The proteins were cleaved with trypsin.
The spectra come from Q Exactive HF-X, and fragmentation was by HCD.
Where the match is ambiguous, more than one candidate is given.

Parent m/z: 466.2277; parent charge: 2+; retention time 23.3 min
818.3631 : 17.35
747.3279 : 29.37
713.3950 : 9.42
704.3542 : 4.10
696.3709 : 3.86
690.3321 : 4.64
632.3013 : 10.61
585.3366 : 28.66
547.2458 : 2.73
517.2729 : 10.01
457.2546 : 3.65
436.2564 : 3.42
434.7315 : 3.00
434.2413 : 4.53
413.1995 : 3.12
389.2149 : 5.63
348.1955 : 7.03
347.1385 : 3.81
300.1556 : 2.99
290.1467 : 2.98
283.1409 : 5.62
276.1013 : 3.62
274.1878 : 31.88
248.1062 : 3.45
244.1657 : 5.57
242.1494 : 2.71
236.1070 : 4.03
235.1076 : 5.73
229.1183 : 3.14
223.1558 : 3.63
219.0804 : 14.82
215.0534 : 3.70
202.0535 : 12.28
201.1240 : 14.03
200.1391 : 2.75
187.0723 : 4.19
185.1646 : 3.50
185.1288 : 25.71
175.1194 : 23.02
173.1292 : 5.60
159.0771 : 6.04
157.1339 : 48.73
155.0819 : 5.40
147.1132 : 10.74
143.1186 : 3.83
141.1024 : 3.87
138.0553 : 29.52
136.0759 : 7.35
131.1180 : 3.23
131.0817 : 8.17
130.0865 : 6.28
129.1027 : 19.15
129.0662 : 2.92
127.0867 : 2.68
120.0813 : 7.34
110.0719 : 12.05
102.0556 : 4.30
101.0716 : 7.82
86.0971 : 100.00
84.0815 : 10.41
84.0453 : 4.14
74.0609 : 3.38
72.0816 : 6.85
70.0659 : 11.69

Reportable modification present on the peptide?
Nope.

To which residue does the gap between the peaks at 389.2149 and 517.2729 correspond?
The gap amounts to 128.0580; the matching residue is glutamine (Q) at residue mass 128.0586.

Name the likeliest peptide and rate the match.
LADDQDVR
Certainty: 0.99

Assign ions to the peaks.
y1	175.1194
y2	274.1878
y3	389.2149
y4	517.2729
y5	632.3013
y6	747.3279
y7	818.3631
b2	185.1288
b3	300.1556
a2	157.1339
internal AD-CO	159.0771
internal AD	187.0723
imm V	72.0816
imm Q-NH3	84.0453
imm L/I	86.0971
imm Q	101.0716

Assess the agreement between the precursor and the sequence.
+0.2 ppm, based on a calculated m/z of 466.2276.